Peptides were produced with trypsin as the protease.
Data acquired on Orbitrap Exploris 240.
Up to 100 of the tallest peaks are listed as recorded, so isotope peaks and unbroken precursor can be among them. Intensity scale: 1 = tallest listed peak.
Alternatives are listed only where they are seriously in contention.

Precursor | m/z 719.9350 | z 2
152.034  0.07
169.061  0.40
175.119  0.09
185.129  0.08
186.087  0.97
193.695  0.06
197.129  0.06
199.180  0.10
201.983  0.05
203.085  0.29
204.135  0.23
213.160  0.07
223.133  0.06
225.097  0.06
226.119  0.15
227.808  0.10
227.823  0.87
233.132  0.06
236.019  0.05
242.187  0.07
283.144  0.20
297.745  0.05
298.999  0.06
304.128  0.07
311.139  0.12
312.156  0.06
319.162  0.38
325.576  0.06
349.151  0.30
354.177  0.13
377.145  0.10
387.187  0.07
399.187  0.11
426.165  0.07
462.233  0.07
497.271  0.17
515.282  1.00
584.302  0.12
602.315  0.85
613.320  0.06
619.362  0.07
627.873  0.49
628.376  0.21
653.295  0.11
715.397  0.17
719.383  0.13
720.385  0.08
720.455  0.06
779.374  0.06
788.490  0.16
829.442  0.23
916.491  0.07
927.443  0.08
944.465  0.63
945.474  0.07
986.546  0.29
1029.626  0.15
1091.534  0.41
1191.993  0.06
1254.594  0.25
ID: LAPQQISAEILKK
How sure: 0.90
Intensity explained: 10%
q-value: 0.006
Neutral mass: 1437.855 Da
Assigned peaks: y7 = 788.490 | y9 = 1029.626 | y11(2+) = 627.873 | b2 = 185.129 | y11-NH3(2+) = 619.362 | y11(2+) M+1 = 628.376